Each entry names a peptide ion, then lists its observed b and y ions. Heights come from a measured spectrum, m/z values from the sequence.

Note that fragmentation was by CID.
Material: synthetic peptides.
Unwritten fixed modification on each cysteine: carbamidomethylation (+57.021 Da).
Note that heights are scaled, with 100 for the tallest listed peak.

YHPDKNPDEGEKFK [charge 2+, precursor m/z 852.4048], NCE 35
294.1812 3 y2
301.1295 41 b2
422.2762 4 y3
484.2170 1 b8++
513.2092 13 b4
551.3188 1 y4
596.3038 3 y10++
608.3402 17 y5
641.3042 5 b5
653.8173 1 y11++
702.3437 60 y12++
737.3828 46 y6
755.3471 8 b6
770.8732 10 y13++
779.3521 17 b13++
949.4625 27 y8
967.4268 21 b8
1063.5055 13 y9
1096.4694 6 b9
1153.4908 1 b10
1191.6005 16 y10
1282.5334 5 b11
1306.6273 2 y11
1403.6802 100 y12
1410.6284 4 b12
1540.7390 1 y13

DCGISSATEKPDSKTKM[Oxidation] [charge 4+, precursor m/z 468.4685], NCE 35
166.0532 1 y1
175.1018 1 y4+++
198.1016 1 y3++
204.1125 1 y5+++
242.4548 2 y6+++
262.1490 1 y4++
274.8057 1 y7+++
276.0649 9 b2
294.1482 1 y2
305.6651 35 y5++
317.5040 1 y8+++
333.0863 2 b3
363.1786 1 y6++
394.2008 1 y10+++
395.1959 3 y3
411.7049 1 y7++
446.1704 3 b4
523.2908 1 y4
525.2321 1 b10++
526.5753 4 b15+++
533.2025 100 b5
540.2737 1 y9++
569.2736 1 b16+++
585.9466 1 y16+++
590.7975 5 y10++
610.3229 1 y5
620.2344 1 b6
626.3161 4 y11++
631.2719 8 b12++
669.8321 3 y12++
691.2715 1 b7
713.3481 7 y13++
725.3498 1 y6
738.8354 1 b14++
769.8901 1 y14++
789.3593 1 b15++
792.3193 1 b8
798.4009 1 y15++
822.4026 1 y7
853.4067 1 b16++
878.4162 1 y16++
921.3618 1 b9
950.4976 1 y8
1049.4568 1 b10
1180.5878 1 y10

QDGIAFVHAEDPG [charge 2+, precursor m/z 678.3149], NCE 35
244.0928 7 b2
288.1190 22 y3
301.1143 9 b3
313.1324 1 y6++
414.1983 20 b4
417.1616 2 y4
436.2009 1 y8++
470.2378 1 b9++
471.7194 1 y9++
485.2354 8 b5
488.1987 7 y5
528.2615 6 y10++
534.7591 1 b10++
556.7722 5 y11++
592.2725 18 b11++
614.2856 10 y12++
625.2576 41 y6
632.3038 16 b6
640.7990 17 b12++
724.3260 38 y7
731.3723 11 b7
868.4312 9 b8
871.3945 55 y8
939.4683 5 b9
942.4316 94 y9
1055.5156 5 y10
1068.5109 26 b10
1112.5371 17 y11
1183.5378 100 b11
1227.5641 2 y12

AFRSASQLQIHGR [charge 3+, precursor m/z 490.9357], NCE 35
175.1190 4 y1
185.1033 7 y3++
188.1106 1 b3++
219.1128 1 b2
232.1404 13 y2
241.6453 10 y4++
267.1452 1 b5++
305.6746 3 y5++
310.6612 4 b6++
362.2166 11 y6++
369.1993 50 y3
374.6905 14 b7++
375.2139 14 b3
426.2459 4 y7++
431.2325 18 b8++
462.2459 9 b4
469.7620 11 y8++
482.2834 100 y4
495.2618 1 b9++
505.2805 1 y9++
533.2831 8 b5
548.7965 2 y10++
551.8038 5 b10++
610.3420 48 y5
620.3151 20 b6
620.3333 20 b11++
626.8471 8 y11++
648.8440 4 b12++
723.4260 12 y6
748.3737 39 b7
851.4846 1 y7
861.4577 12 b8
938.5167 1 y8
989.5163 10 b9
1102.6003 3 b10

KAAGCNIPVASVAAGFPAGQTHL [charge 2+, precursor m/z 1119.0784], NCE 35
328.1979 1 b4
370.2085 3 y3
488.2286 3 b5
498.2671 2 y4
535.2749 1 y11++
535.2766 1 b11++
555.2885 9 y5
602.2715 4 b6
620.3293 1 b13++
626.3256 2 y6
628.3251 1 y13++
684.3586 1 b15++
713.3779 1 y15++
715.3556 46 b7
723.3784 72 y7
806.4193 1 b17++
812.4083 2 b8
818.4463 1 y17++
870.4468 10 y8
870.4485 10 b19++
875.4678 1 y18++
911.4767 16 b9
927.4683 35 y9
934.4778 1 b20++
955.4831 2 y19++
982.5139 16 b10
998.5054 24 y10
1019.5124 3 y21++
1053.5311 29 b22++
1069.5425 42 y11
1069.5459 42 b11
1168.6110 29 y12
1168.6143 29 b12
1239.6514 18 b13
1255.6429 22 y13
1310.6885 22 b14
1326.6801 19 y14
1367.7100 8 b15
1425.7485 2 y15
1514.7784 52 b16
1522.8013 100 y16
1611.8312 1 b17
1635.8854 4 y17
1682.8683 6 b18
1739.8898 2 b19
1749.9282 2 y18
1867.9484 4 b20
1909.9589 1 y19
1966.9803 2 y20
1968.9960 5 b21

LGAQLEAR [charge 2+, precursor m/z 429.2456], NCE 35
171.1128 26 b2
175.1190 7 y1
242.1499 18 b3
244.6450 1 y4++
246.1561 39 y2
308.6743 7 y5++
370.2085 29 b4
372.7036 3 y7++
375.1987 61 y3
483.2926 17 b5
488.2827 100 y4
612.3351 14 b6
616.3413 52 y5
683.3723 4 b7
687.3784 39 y6
744.3999 57 y7

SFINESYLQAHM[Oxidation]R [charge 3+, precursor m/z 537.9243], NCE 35
161.5808 1 y2++
175.1190 1 y1
230.1103 1 y3++
235.1077 14 b2
322.1544 1 y2
329.6581 1 y5++
348.1918 4 b3
386.2001 1 y6++
459.2133 1 y3
462.2347 1 b4
467.7318 2 y7++
511.2478 9 y8++
530.2504 1 y4
575.7691 7 y9++
591.2773 1 b5
632.7906 33 y10++
658.3090 1 y5
678.3093 1 b6
689.3326 100 y11++
719.3270 1 b12++
762.8668 1 y12++
771.3930 1 y6
841.3727 1 b7
934.4564 1 y7
954.4567 1 b8
1021.4884 1 y8
1082.5153 1 b9
1153.5524 1 b10

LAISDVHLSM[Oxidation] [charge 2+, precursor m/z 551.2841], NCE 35
166.0532 4 y1
185.1284 19 b2
253.0853 18 y2
298.2125 12 b3
359.1654 1 y6++
366.1693 5 y3
385.2445 5 b4
402.6815 1 y7++
425.2451 1 b8++
459.2235 100 y8++
468.7611 2 b9++
494.7420 5 y9++
500.2715 9 b5
503.2282 16 y4
599.3399 5 b6
602.2966 16 y5
717.3236 25 y6
736.3988 6 b7
804.3557 85 y7
849.4828 9 b8
917.4397 69 y8
936.5149 14 b9
988.4768 8 y9